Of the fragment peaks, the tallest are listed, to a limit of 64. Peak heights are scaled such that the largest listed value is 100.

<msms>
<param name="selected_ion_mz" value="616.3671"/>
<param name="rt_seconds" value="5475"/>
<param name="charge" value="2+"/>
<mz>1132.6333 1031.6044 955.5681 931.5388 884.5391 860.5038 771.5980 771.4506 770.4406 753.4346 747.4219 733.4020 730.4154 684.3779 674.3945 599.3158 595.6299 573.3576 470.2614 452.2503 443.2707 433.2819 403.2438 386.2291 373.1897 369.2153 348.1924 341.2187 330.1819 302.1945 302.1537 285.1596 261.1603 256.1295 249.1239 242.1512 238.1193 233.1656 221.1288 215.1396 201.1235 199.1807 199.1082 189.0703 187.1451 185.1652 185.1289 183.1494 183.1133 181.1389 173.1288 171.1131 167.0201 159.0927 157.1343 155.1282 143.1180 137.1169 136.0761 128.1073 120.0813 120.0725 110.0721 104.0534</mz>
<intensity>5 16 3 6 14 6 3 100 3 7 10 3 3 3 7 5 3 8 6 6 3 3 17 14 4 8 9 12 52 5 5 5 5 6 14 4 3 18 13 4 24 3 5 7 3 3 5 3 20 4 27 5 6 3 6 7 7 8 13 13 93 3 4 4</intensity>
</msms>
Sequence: VTFLPTGITFK[Label:13C(6)15N(2)]
ID confidence: fairly high
Elemental formula: C54[13C]6H94N10[15N]2O15 | Monoisotopic mass: 1230.7104 Da | Share of listed intensity explained: 77% | Cleavages seen: 9 of 10 | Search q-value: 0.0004 | Protein: Junctional adhesion molecule A (F11R, Q9Y624)
Annotation:
155.1282: y1+
302.1945: y2+
403.2438: y3+
573.3576: y5+
674.3945: y6+
771.4506: y7+
386.2291: y7++
884.5391: y8+
1031.6044: y9+
1132.6333: y10+
201.1235: b2+
348.1924: b3+
137.1169: y1-H2O+
753.4346: y7-H2O+
183.1133: b2-H2O+
330.1819: b3-H2O+
443.2707: b4-H2O+
173.1288: a2+
143.1180: internal-GI-CO
171.1131: internal-GI
187.1451: internal-IT-CO
199.1082: internal-PT
215.1396: internal-IT
221.1288: internal-TF-CO
233.1656: internal-FL-CO
238.1193: internal-PTG-H2O
249.1239: internal-TF
256.1295: internal-PTG
261.1603: internal-FL
369.2153: internal-LPTG
470.2614: internal-PTGIT
120.0813: F immonium

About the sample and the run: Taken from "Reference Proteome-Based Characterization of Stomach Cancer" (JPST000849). The sample was sourced from Homo sapiens. Gastric cancer cell lysates mixed with a heavy SILAC-labelled reference proteome, digested, peptides fractionated, and fractions analysed by LC-MS/MS on a Q Exactive. Sample conditions: strain: SNU-1; material: cells; health: stomach cancer; fraction: fraction 7. Peptides were produced with trypsin as the protease. Instrument: Q Exactive; fragmentation: HCD.